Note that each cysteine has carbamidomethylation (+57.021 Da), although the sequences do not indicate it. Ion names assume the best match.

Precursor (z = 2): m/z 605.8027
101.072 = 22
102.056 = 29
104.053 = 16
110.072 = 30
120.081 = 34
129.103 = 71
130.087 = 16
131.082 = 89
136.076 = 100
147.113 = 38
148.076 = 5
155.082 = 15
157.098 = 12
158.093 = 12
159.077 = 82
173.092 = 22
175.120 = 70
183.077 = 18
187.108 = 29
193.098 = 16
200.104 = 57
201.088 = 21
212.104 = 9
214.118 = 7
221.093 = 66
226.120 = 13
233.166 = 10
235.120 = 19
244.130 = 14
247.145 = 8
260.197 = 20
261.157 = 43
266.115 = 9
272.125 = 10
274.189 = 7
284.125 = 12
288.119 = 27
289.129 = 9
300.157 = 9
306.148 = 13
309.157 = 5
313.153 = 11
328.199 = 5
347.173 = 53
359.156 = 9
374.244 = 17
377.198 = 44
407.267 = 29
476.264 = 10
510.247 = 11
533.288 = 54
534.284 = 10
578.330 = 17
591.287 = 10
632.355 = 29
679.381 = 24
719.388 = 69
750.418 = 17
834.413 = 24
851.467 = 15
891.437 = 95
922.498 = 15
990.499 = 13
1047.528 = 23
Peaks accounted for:
mz,ion
175.120,y1
274.189,y2
476.264,y4
533.288,y5
632.355,y6
719.388,y7
834.413,y8
891.437,y9
990.499,y10
1047.528,y11
221.093,b2
158.093,y1-17
328.199,y3-17
193.098,a2
214.118,internal GVG
226.120,internal SVG-18
244.130,internal SVG
272.125,internal VGD
359.156,internal VGDS
104.053,immonium M
136.076,immonium Y
Candidate sequences: {"YGVGDSVGMAVR": 0.90}
Mods: none
Formula: C51H83N15O17S
Calculated monoisotopic mass: 1209.5812 Da
Intensity explained: 39%
Bond coverage: 10 of 11
From protein: Nitrite reductase [NAD(P)H] (nit-6, P38681)

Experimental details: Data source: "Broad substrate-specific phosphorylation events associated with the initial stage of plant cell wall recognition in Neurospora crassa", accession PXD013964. The analysed material came from Neurospora crassa. Sample conditions: strain: FGSC 2489; genotype: wild type; medium: Vogel's salts, pre-grown on 2% sucrose; treatment: D-xylose; dose: 2 mM; time: 2 minute. Proteins were proteolysed with trypsin. Data were collected on Q Exactive.